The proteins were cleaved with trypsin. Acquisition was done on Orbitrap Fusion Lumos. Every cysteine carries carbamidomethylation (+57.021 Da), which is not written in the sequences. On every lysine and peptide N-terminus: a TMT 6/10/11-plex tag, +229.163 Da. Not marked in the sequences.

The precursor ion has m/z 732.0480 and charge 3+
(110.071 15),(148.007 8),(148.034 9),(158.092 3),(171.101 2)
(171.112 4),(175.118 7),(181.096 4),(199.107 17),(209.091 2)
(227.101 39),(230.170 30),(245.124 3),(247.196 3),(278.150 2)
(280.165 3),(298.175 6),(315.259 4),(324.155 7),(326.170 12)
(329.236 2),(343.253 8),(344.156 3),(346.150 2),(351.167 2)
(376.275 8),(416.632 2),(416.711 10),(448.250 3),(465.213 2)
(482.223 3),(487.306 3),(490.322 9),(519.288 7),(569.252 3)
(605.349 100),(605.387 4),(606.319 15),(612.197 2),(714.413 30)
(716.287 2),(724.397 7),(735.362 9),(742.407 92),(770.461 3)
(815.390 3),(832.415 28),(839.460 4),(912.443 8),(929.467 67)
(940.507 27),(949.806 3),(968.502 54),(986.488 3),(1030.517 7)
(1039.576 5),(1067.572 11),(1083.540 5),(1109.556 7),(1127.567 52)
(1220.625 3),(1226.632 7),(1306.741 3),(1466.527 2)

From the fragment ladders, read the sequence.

Precursor m/z 732.0480, charge 3+, neutral mass 2193.122 Da.

y series read C-terminus first; origin at water plus a proton (19.018):
y1 175.118: +156.100 = R
y? 448.250: +273.132 = a gap that fits C(+57.02) + L/I (order open)
y? 519.288: +71.038 = A
y? 606.319: +87.031 = S
y? 735.362: +129.043 = E
y? 832.415: +97.053 = P
y? 929.467: +97.052 = P
y? 1030.517: +101.050 = T
y? 1127.567: +97.050 = P
y? 1226.632: +99.065 = V
What remains between the final y ion and the whole peptide (MH+)? 967.50 = residues left unassigned

Starting from a proton (1.007), the b series reads from the N-terminus:
b1 343.253: +342.246 = L/I with the terminal +229.16
b2 490.322: +147.069 = F
b3 605.349: +115.027 = D
b4 742.407: +137.058 = H
b5 839.460: +97.053 = P
b6 968.502: +129.042 = E
b7 1067.572: +99.070 = V

Together the steps give LFDHPEVPTPPESA(273.132 Da)R, with each open stretch written as its mass. L stands for leucine or isoleucine, which have the same mass.

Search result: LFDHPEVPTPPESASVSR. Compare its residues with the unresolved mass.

- SVS: calculated 273.132, observed 273.132
The whole peptide comes to 2193.127 Da, against 2193.122 measured.

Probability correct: 0.99
Labelled peaks:
175.118  y1
448.250  y4
519.288  y5
606.319  y6
735.362  y7
832.415  y8
416.711  y8(2+)
929.467  y9
1030.517  y10
1127.567  y11
1226.632  y12
343.253  b1
490.322  b2
605.349  b3
742.407  b4
839.460  b5
968.502  b6
1067.572  b7
158.092  y1-17
245.124  y2-17
815.390  y8-17
912.443  y9-17
1109.556  y11-18
724.397  b4-18
315.259  a1
714.413  a4
940.507  a6
1039.576  a7
171.112  internal PT-28
181.096  internal PT-18
199.107  internal PT
209.091  internal PE-18
227.101  internal PE
280.165  internal VPT-18
298.175  internal VPT
324.155  internal PPE
326.170  internal PEV
482.223  internal PPESA
569.252  internal PPESAS
110.071  immonium H
230.170  intact tag